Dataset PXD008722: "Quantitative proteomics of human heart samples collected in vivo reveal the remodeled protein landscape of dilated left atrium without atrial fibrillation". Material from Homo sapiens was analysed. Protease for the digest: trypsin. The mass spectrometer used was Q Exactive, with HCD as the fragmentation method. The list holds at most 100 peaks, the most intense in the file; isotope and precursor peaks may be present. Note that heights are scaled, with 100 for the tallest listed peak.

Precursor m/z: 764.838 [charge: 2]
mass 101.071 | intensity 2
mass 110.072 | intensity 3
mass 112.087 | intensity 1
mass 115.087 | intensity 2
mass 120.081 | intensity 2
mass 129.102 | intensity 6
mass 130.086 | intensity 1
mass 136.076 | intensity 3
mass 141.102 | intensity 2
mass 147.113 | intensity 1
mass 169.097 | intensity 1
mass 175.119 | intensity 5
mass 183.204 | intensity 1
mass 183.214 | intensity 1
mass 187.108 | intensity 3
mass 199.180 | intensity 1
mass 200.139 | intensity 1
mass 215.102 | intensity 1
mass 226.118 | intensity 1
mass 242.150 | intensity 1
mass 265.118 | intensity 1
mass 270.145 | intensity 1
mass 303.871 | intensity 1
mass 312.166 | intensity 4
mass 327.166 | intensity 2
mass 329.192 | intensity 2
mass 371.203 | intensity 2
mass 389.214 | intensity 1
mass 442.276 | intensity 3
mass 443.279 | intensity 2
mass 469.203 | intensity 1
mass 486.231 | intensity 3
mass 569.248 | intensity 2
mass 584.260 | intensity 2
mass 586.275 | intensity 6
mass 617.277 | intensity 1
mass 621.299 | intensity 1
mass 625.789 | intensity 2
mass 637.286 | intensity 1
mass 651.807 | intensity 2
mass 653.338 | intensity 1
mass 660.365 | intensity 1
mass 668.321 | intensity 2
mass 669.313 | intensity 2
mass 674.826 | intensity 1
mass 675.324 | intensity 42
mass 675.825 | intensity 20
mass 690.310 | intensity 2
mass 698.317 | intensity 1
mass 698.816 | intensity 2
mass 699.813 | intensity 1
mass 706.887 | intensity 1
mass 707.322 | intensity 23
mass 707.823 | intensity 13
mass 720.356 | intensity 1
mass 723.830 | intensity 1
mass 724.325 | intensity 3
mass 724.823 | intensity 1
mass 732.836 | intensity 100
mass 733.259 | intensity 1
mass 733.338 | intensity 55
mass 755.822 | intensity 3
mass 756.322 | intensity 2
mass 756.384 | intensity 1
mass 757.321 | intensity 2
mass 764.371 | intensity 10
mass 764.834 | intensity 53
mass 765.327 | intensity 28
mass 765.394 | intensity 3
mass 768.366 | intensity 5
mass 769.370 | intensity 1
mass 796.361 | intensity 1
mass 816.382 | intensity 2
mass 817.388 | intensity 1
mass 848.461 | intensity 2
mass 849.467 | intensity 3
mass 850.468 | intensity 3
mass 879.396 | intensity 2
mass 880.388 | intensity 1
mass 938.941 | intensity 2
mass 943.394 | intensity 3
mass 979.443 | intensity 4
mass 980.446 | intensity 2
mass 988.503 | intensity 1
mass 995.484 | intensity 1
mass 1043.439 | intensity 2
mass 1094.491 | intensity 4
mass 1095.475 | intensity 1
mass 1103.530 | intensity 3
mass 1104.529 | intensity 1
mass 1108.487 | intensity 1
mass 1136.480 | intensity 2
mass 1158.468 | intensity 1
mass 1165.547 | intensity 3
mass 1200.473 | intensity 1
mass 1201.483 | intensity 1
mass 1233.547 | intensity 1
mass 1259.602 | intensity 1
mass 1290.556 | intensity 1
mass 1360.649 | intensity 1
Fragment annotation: 175.12 -> y1, 329.19 -> y3, 586.28 -> y5, 880.39 -> y7, 1043.44 -> y8, 1158.47 -> y9, 707.32 -> y11++, 215.10 -> b2, 371.20 -> b3, 486.23 -> b4, 796.36 -> b6, 943.39 -> b7, 1200.47 -> b9, 312.17 -> y3-NH3, 569.25 -> y5-NH3, 669.31 -> y6-CH4SO, 816.38 -> y7-CH4SO, 979.44 -> y8-CH4SO, 675.32 -> y11-CH4SO++, 698.32 -> y11-H2O++, 698.82 -> y11-NH3++, 469.20 -> b4-NH3, 879.40 -> b7-CH4SO, 1136.48 -> b9-CH4SO, 1290.56 -> b11-CH4SO, 187.11 -> a2, 768.37 -> a6, 732.84 -> precursor-CH4SO++, 755.82 -> precursor-H2O++, 764.83 -> precursor++, 112.09 -> Imm-R-NH3, 120.08 -> Imm-F, 136.08 -> Imm-Y, 675.83 -> y11-CH4SO++ isotope, 707.82 -> y11++ isotope, 733.34 -> precursor-CH4SO++ isotope, 756.32 -> precursor-H2O++ isotope, 769.37 -> a6 isotope, 817.39 -> y7-CH4SO isotope, 980.45 -> y8-CH4SO isotope, 1201.48 -> b9 isotope
Sequence: DVRDYFM(+15.99)PC(+57.02)PGR
Est. probability: 0.99
PTMs: oxidation on M7 and carbamidomethylation on C9
Molecular formula: C65H97N19O20S2
Intensity explained: 75%
Protein: Hemopexin (HPX, P02790)
Location: 223-234
Protein's organism: Homo sapiens
Measured neutral mass: 1527.661 Da